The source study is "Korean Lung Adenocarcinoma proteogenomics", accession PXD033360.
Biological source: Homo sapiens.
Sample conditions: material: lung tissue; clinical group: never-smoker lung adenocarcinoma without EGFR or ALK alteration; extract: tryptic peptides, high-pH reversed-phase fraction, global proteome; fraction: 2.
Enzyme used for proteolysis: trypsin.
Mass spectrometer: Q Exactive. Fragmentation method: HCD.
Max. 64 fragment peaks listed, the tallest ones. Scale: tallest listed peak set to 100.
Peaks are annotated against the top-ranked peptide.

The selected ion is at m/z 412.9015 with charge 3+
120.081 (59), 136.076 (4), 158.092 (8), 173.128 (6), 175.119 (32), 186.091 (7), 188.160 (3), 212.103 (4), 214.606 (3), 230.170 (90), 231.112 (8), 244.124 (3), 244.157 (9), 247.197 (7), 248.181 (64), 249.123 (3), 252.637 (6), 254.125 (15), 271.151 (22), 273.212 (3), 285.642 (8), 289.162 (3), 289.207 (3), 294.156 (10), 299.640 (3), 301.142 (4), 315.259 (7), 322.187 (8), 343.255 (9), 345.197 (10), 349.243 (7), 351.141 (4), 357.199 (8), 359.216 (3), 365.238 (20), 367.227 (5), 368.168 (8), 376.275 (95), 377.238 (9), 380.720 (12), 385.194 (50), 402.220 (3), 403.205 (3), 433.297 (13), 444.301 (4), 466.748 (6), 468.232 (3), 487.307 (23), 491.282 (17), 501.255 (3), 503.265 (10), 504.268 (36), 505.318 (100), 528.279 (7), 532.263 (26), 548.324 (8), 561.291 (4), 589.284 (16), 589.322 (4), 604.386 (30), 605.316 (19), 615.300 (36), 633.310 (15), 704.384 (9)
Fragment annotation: y1 +K(+229.16) 376.275; y2 +E 505.318; y3 +V 604.386; b2 +NR 271.151; b3 +N 385.194; b4 +F 532.263; b5 +T 633.310; y2-H2O 487.307; y2-H2O^2 244.157; b2-NH3 254.125; b3-NH3 368.168; b5-H2O 615.300; a3 357.199; a4 504.268; a5 605.316; FT-H2O internal 231.112; FT internal 249.123; immonium F 120.081; tag ion 230.170
Ranking:
1. NRNFTVEK(+229.16), probability 99%
PTMs: a TMT 6/10/11-plex tag on K8; Elemental formula: C51[13C]4H90N15[15N]O16; Monoisotopic mass: 1235.6825 Da; Intensity explained: 63%; Source protein: Vinculin (VCL, P18206); Residues the ladder does not order: N1-R2